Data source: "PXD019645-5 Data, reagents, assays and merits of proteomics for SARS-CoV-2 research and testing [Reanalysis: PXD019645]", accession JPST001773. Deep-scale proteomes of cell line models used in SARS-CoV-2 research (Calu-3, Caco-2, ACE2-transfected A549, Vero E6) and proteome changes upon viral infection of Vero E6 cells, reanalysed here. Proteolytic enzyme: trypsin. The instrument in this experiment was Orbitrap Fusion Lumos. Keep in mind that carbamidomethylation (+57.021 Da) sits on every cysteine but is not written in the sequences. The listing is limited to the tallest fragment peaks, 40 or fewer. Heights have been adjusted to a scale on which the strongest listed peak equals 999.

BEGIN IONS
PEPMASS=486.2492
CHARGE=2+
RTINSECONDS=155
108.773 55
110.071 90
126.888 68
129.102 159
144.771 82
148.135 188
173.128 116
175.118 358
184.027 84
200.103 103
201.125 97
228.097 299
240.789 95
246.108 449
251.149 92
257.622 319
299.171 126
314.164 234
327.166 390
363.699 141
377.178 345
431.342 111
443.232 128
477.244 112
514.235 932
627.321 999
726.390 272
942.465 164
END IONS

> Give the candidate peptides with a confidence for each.
1. SGTVIHSDR (0.99)

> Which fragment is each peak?
  110.071 H immonium
  173.128 int TV-CO
  175.118 y1
  201.125 int TV
  228.097 b3-H2O
  246.108 b3
  251.149 int IH
  257.622 y4^2+
  314.164 y5^2+
  327.166 b4-H2O
  363.699 y6^2+
  377.178 y3
  477.244 prec-H2O^2+
  514.235 y4
  627.321 y5
  726.390 y6

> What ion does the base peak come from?
mz=627.321; ion=y5; description=the last 5 residues (IHSDR), charge 1+

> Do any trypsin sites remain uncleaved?
None.